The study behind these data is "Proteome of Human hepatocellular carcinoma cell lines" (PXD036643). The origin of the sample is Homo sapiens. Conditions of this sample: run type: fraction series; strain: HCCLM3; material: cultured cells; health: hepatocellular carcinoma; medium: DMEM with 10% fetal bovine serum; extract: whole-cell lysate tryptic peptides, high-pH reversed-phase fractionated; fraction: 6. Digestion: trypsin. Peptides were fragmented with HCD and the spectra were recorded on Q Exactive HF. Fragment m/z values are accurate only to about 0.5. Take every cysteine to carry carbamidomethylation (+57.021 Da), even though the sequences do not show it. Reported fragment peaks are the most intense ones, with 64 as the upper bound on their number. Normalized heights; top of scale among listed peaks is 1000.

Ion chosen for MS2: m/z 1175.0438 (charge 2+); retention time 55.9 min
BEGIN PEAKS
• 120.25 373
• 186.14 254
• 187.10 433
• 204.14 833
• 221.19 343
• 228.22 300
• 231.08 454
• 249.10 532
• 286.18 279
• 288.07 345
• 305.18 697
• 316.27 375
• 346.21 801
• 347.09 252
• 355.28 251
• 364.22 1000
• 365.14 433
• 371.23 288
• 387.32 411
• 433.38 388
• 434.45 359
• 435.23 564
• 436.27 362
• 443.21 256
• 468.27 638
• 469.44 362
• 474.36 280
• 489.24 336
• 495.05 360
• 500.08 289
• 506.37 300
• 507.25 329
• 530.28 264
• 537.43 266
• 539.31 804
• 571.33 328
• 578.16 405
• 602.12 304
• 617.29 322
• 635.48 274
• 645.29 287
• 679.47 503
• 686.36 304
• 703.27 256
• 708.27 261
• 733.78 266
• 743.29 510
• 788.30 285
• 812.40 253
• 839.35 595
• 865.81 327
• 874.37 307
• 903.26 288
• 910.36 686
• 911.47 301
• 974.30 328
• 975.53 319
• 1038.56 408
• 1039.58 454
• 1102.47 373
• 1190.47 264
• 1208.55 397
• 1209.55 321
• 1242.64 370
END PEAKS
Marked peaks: b(3) 364.22, y(2) 204.14, y(5) 539.31, y(3) 305.18, y(4) 468.27, a(4) 435.23, b(2) 249.10, y(7) 743.29, b(2)-H2O 231.08, y(11) 1102.47, a(2) 221.19, y(9) 974.30, b(6)-H2O 617.29, y(6) 686.36, y(8) 903.26, b(6) 635.48, y(2)-H2O 186.14
Top candidate: FTDVATGSLGQGLGAACGM(+15.99)AYTGK 0.99
Modified residues: oxidation on M19 | Matched intensity: 34% | From protein: Transketolase (TKT, P29401) | Residues: 117-140 | Termini: one end was not made by the enzyme